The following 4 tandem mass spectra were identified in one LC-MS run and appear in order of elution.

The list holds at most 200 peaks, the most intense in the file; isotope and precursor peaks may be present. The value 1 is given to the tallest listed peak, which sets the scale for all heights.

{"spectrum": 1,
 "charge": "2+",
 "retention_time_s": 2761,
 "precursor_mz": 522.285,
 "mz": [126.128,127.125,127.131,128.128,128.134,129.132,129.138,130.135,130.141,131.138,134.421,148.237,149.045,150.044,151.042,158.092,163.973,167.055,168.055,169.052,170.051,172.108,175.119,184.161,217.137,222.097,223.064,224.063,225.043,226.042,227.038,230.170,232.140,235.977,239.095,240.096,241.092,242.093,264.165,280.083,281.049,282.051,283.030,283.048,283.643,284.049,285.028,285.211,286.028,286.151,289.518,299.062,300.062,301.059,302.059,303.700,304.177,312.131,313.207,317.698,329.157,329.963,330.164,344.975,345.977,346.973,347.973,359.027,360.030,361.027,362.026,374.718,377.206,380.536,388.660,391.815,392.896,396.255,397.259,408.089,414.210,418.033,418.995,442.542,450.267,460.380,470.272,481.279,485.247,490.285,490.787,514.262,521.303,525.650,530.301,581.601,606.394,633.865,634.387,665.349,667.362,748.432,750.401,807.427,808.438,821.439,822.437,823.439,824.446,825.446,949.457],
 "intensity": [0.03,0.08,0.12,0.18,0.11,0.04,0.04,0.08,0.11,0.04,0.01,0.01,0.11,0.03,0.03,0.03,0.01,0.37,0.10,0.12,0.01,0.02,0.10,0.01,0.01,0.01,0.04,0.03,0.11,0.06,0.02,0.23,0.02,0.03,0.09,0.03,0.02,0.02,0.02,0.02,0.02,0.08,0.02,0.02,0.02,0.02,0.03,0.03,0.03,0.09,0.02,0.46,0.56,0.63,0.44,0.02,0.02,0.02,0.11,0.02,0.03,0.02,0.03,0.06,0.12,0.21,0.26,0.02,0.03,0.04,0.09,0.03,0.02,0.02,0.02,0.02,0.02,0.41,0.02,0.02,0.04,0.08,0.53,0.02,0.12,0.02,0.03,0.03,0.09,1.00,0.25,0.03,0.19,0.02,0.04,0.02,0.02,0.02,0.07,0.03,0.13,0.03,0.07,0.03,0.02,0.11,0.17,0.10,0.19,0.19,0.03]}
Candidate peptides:
- [+229.1629]-M[+15.9949]HAINGR (90%)
Modifications: a TMT 6/10/11-plex tag on the N-terminus and oxidation on M1; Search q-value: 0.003; Protein match: Ceruloplasmin (CP, P00450); Observed mass: 1042.555 Da; Stretches of unproven order: A3-N5
What each peak is:
490.285 → precursor-CH4SO 2+
490.787 → precursor-CH4SO 2+ iso1
230.170 → intact tag
521.303 → b3-CH4SO
128.128 → reporter ion
667.362 → y6
450.267 → b2-CH4SO
127.131 → reporter ion
128.134 → reporter ion
130.141 → reporter ion
175.119 → y1
130.135 → reporter ion
127.125 → reporter ion
634.387 → b4-CH4SO
131.138 → reporter ion
129.132 → reporter ion
129.138 → reporter ion
530.301 → y5
126.128 → reporter ion
329.157 → y3-NH3
158.092 → y1-NH3
748.432 → b5-CH4SO
514.262 → b2
377.206 → b1
232.140 → y2

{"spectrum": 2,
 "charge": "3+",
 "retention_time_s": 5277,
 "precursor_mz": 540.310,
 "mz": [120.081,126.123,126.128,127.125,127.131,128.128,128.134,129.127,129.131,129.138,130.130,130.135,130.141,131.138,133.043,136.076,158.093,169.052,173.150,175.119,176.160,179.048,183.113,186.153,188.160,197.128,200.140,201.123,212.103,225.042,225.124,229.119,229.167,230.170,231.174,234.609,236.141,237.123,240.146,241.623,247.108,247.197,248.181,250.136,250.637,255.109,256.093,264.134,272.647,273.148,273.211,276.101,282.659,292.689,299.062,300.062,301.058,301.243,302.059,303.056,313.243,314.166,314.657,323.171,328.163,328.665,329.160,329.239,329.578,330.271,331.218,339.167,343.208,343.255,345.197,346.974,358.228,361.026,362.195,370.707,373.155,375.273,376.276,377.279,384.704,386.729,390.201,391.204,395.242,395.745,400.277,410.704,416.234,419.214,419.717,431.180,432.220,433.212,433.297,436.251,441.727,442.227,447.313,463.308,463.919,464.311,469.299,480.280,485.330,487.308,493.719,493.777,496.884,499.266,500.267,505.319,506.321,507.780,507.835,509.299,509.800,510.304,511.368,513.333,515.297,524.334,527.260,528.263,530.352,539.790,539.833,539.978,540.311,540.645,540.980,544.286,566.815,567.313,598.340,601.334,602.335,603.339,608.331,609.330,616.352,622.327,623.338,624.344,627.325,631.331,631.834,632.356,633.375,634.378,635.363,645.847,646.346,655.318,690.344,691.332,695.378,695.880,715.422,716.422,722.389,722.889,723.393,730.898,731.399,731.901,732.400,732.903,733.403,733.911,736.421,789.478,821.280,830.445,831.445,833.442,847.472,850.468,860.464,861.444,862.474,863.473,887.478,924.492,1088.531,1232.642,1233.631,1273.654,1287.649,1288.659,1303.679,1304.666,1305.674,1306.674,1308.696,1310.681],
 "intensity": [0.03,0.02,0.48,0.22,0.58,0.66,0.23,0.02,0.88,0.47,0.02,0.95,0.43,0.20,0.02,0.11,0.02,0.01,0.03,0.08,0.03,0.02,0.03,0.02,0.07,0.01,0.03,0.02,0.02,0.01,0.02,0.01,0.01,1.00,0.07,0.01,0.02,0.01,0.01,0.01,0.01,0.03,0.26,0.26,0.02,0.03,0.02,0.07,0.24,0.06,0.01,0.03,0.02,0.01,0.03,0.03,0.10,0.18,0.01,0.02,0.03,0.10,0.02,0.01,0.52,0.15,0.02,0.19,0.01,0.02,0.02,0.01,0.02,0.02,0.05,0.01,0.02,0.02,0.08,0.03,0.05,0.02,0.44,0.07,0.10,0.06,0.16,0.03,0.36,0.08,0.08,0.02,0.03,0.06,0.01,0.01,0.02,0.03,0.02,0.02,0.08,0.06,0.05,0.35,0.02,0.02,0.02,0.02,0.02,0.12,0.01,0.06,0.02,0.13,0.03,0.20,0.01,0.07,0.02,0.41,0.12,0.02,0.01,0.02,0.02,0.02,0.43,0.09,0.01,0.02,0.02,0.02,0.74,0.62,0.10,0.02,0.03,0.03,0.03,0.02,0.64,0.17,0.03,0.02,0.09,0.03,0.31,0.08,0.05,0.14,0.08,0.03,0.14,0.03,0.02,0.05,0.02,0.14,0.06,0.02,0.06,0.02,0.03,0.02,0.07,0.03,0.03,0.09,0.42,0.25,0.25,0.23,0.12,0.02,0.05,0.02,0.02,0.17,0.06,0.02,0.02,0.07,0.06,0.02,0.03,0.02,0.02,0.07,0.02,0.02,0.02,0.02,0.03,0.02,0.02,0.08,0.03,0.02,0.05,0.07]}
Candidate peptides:
- [+229.1629]-VASDLDRQEK[+229.1629] (99%)
Modifications: a TMT 6/10/11-plex tag on the N-terminus and a TMT 6/10/11-plex tag on K10; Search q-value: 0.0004; Protein match: Periplakin (PPL, O60437); Observed mass: 1617.908 Da; Stretches of unproven order: none
What each peak is:
230.170 → intact tag
130.135 → reporter ion
129.131 → reporter ion
540.311 → precursor 3+
128.128 → reporter ion
602.335 → b4
540.645 → precursor 3+ iso1
127.131 → reporter ion
126.128 → reporter ion
129.138 → reporter ion
376.276 → y1
130.141 → reporter ion
509.299 → y6 2+
395.242 → y4 2+
128.134 → reporter ion
127.125 → reporter ion
505.319 → y2
131.138 → reporter ion
329.239 → b1
301.243 → a1
830.445 → b6
603.339 → b4 iso1
633.375 → y3
509.800 → y6 2+ iso1
487.308 → b3
540.980 → precursor 3+ iso2
616.352 → y3-NH3
395.745 → y4 2+ iso1
400.277 → b2
231.174 → intact tag iso1
377.279 → y1 iso1
493.777 → b7 2+
386.729 → y4-NH3 2+
831.445 → b6 iso1
645.847 → y9 2+
634.378 → y3 iso1
566.815 → y7 2+
715.422 → b5
567.313 → y7 2+ iso1
622.327 → b9 2+
130.130 → reporter ion
646.346 → y9 2+ iso1
510.304 → y6 2+ iso2
1273.654 → y9-NH3
716.422 → b5 iso1
126.123 → reporter ion
789.478 → y4
887.478 → y5-NH3
469.299 → b3-H2O
129.127 → reporter ion
431.180 → SDLD internal
506.321 → y2 iso1

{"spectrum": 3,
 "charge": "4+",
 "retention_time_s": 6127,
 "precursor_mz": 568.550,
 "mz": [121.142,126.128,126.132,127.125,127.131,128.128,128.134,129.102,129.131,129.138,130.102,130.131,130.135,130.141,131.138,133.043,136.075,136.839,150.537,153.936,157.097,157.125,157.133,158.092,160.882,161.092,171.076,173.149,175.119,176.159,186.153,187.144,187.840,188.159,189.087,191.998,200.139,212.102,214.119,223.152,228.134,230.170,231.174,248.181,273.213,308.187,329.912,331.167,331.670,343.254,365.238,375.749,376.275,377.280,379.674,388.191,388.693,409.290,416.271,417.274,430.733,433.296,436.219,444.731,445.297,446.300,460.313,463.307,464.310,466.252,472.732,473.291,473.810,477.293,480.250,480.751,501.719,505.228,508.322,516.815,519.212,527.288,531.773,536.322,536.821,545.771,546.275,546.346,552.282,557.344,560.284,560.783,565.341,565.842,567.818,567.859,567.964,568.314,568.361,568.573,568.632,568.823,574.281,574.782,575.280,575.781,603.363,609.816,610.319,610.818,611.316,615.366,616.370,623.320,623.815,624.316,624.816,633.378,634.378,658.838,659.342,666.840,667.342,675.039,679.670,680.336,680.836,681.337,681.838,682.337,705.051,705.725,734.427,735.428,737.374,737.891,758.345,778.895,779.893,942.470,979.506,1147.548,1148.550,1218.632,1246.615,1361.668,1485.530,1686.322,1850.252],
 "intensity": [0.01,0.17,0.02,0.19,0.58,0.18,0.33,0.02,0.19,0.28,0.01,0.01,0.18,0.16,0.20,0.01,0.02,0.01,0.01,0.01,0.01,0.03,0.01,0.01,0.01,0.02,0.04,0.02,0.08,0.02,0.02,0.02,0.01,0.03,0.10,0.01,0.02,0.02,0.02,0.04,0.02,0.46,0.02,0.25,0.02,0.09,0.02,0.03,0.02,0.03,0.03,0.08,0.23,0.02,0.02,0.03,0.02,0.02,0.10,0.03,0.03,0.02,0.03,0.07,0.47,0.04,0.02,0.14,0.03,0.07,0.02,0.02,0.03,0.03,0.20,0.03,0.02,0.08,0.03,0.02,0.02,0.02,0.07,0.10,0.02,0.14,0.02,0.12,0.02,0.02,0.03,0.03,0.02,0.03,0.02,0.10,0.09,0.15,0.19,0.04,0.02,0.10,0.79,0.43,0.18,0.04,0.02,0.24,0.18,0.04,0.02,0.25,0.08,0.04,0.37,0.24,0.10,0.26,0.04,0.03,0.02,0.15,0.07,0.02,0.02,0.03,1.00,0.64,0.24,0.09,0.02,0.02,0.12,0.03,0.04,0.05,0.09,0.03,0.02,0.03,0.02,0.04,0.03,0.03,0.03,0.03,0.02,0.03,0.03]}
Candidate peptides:
- [+229.1629]-C[+57.0215]DRNLAMGVNLTSM[+15.9949]SK[+229.1629] (90%)
Modifications: a TMT 6/10/11-plex tag on the N-terminus, carbamidomethylation on C1, oxidation on M14 and a TMT 6/10/11-plex tag on K16; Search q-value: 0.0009; Protein match: Proliferating cell nuclear antigen (PCNA, P12004); Observed mass: 2270.171 Da; Stretches of unproven order: C1-D2, T12-M14
What each peak is:
680.836 → b10 2+
574.281 → b8 2+
681.337 → b10 2+ iso1
127.131 → reporter ion
445.297 → y2-H2O
230.170 → intact tag
574.782 → b8 2+ iso1
623.815 → b9 2+
128.134 → reporter ion
129.138 → reporter ion
633.378 → y4-CH4SO
681.838 → b10 2+ iso2
624.316 → b9 2+ iso1
376.275 → y1
480.250 → b6 2+
131.138 → reporter ion
129.131 → reporter ion
127.125 → reporter ion
128.128 → reporter ion
575.280 → b8 2+ iso2
130.135 → reporter ion
126.128 → reporter ion
130.141 → reporter ion
463.307 → y2
545.771 → b7 2+
546.346 → y3-CH4SO
734.427 → y5-CH4SO
624.816 → b9 2+ iso2
189.087 → TS internal
758.345 → b4-NH3
682.337 → b10 2+ iso3
505.228 → b2
444.731 → b5 2+
223.152 → y2-H2O 2+
171.076 → TS-H2O internal
446.300 → y2-H2O iso1
737.374 → b11 2+
1147.548 → b8
575.781 → b8 2+ iso3
634.378 → y4-CH4SO iso1
436.219 → b5-NH3 2+
942.470 → b6-NH3
1218.632 → a9
388.191 → b4 2+
1148.550 → b8 iso1
778.895 → b12-H2O 2+
464.310 → y2 iso1
1246.615 → b9
735.428 → y5-CH4SO iso1
331.167 → b3 2+
480.751 → b6 2+ iso1
228.134 → NL internal
129.102 → GV-CO internal
161.092 → TS-CO internal
377.280 → y1 iso1
546.275 → b7 2+ iso1
200.139 → NL-CO internal
388.693 → b4 2+ iso1
331.670 → b3 2+ iso1
126.132 → reporter ion
231.174 → intact tag iso1
379.674 → b4-NH3 2+
214.119 → VN internal
157.097 → GV internal
133.043 → immonium C(cam)
130.131 → reporter ion

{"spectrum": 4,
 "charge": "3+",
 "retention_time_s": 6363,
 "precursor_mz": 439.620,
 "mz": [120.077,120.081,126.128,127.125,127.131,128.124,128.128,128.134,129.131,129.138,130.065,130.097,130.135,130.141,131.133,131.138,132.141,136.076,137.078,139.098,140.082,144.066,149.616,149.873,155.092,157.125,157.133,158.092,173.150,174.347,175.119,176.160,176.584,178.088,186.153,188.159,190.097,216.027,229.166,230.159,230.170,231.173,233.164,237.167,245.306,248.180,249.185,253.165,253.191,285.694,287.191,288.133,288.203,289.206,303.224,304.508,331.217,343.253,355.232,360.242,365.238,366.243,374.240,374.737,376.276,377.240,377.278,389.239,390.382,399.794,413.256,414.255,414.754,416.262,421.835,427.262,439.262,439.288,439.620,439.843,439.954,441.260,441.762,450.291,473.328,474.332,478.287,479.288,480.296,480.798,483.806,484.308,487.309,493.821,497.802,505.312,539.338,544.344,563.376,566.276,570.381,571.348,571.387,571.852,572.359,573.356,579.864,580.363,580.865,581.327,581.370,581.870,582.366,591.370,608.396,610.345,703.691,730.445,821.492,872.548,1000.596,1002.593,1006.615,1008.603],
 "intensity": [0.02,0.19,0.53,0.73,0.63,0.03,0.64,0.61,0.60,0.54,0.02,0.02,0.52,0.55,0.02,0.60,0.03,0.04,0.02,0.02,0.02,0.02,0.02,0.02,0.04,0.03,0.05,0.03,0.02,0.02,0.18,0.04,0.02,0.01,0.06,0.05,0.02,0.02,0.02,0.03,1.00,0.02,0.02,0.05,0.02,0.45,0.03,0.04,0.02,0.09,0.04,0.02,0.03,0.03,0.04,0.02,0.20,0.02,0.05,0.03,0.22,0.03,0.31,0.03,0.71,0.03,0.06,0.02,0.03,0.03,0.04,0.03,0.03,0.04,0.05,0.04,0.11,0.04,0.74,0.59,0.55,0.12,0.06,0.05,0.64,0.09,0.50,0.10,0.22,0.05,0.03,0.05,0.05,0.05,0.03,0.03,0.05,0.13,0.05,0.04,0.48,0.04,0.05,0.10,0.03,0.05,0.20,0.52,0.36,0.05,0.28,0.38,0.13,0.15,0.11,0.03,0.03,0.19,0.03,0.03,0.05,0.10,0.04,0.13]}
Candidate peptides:
- [+229.1629]-TFLRPPK[+229.1629] (98%)
Modifications: a TMT 6/10/11-plex tag on the N-terminus and a TMT 6/10/11-plex tag on K7; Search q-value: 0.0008; Protein match: DnaJ homolog subfamily C member 8 (DNAJC8, O75937); Observed mass: 1315.838 Da; Stretches of unproven order: none
What each peak is:
230.170 → intact tag
439.620 → precursor 3+
127.125 → reporter ion
376.276 → y1
128.128 → reporter ion
473.328 → y2
127.131 → reporter ion
128.134 → reporter ion
129.131 → reporter ion
131.138 → reporter ion
130.141 → reporter ion
439.954 → precursor 3+ iso1
129.138 → reporter ion
126.128 → reporter ion
130.135 → reporter ion
478.287 → b2
570.381 → y3
374.240 → b4 2+
365.238 → b4-H2O 2+
331.217 → b1
120.081 → immonium F
730.445 → b4-NH3
591.370 → b3
479.288 → b2 iso1
285.694 → y3 2+
474.332 → y2 iso1
377.278 → y1 iso1
237.167 → y2 2+
493.821 → y6 2+
573.356 → b3-H2O
450.291 → a2
571.387 → y3 iso1
563.376 → a3
355.232 → y4-NH3 2+
303.224 → a1
374.737 → b4 2+ iso1
128.124 → reporter ion
132.141 → reporter ion iso1
131.133 → reporter ion
231.173 → intact tag iso1

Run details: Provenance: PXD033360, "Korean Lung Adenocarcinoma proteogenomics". The biological source of the sample is Homo sapiens. Proteins were proteolysed with trypsin. Which instrument and fragmentation? Q Exactive and HCD.